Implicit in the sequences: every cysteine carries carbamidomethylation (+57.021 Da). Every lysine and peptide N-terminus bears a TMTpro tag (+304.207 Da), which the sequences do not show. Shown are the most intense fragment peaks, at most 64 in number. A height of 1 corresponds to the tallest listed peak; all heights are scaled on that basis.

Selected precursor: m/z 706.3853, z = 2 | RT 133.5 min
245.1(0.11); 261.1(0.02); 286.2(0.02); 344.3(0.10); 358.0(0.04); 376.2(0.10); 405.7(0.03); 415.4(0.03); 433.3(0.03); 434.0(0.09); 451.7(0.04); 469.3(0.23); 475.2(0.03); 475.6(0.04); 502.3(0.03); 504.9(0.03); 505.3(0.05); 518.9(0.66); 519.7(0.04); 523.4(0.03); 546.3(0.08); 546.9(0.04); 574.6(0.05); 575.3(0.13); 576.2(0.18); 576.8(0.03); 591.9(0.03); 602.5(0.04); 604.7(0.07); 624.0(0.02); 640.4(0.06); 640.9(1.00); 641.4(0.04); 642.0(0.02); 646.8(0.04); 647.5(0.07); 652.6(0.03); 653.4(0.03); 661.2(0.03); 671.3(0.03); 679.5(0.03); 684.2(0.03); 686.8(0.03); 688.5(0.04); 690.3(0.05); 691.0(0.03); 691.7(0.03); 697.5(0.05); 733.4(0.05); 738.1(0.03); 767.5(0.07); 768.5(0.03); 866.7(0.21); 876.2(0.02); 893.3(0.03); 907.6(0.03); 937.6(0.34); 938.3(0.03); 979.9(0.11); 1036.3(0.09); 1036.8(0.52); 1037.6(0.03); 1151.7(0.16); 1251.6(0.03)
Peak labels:
* 261.1 = y2
* 376.2 = y3
* 475.2 = y4
* 546.3 = y5
* 907.6 = y8
* 505.3 = b2
* 652.6 = b3
* 767.5 = b4
* 866.7 = b5
* 937.6 = b6
* 1036.8 = b7
* 1151.7 = b8
* 768.5 = b4+i
Putative peptide: TVFDVAVDEL
Conf.: very high
Alternatives: none
Formula: C58[13C]7H103N11[15N]2O21
Mass error: -0.5 ppm
Intensity explained: 29%
Backbone bonds with an ion: 7 of 9
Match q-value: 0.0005
Source protein: Hexokinase-2 (Hk2, O08528)
Protein positions: 723-732
Protein's organism: Mus musculus
Neutral mass: 1410.756 Da
Peptide ends: one end was not made by the enzyme
Stretches of unproven order: T1-V2, E9-L10

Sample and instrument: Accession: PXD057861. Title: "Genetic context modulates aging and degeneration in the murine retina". Source organism: Mus musculus. Digested with trypsin. Acquired on Orbitrap Eclipse with CID. The fragment scans are low resolution (about ±0.5 m/z).